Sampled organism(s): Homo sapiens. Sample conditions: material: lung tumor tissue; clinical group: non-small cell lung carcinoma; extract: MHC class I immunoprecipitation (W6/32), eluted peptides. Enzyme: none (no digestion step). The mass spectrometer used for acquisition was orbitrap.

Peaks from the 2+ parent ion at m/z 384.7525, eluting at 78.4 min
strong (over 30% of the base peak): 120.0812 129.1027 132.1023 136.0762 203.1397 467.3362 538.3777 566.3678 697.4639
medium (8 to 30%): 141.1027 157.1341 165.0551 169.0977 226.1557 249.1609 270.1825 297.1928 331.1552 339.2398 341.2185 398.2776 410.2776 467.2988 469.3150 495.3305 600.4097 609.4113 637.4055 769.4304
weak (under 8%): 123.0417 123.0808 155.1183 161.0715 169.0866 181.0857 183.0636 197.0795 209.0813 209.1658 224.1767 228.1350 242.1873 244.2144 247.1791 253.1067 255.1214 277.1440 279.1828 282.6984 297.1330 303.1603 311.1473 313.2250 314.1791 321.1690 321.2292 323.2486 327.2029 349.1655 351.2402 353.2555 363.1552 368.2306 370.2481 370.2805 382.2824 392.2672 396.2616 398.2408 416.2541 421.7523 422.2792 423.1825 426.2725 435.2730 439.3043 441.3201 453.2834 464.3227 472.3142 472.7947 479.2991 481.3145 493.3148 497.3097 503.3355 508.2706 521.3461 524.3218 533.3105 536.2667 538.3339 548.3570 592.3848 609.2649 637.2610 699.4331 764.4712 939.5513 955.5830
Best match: APKLGVAL
Reliability: secure
Molecular formula: C36H65N9O9
Calculated monoisotopic mass: 767.4905 Da
Bonds covered: 7 of 7
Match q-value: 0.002
Protein: AP-5 complex subunit beta-1 (AP5B1, Q2VPB7)
Residues: 624-631
Taxon: Homo sapiens
Observed mass: 767.490 Da
Stretches of unproven order: none
Interpreted peaks: y1 at 132.10, b6 at 566.37, y2 at 203.14, y7 at 697.46, b7 at 637.41, b5 at 467.30, a2 at 141.10, internal PKLGV at 495.33, y6 at 600.41, y4-H2O at 341.22, a7 at 609.41, b3 at 297.19, b2 at 169.10, internal KLGV at 398.28, b4 at 410.28, internal LGV at 270.18, internal PKL at 339.24, b6-H2O at 548.36, b3-H2O at 279.18, internal PKLG at 396.26, internal GVA at 228.14, b4-H2O at 392.27, a5 at 439.30, a4 at 382.28, y5 at 472.31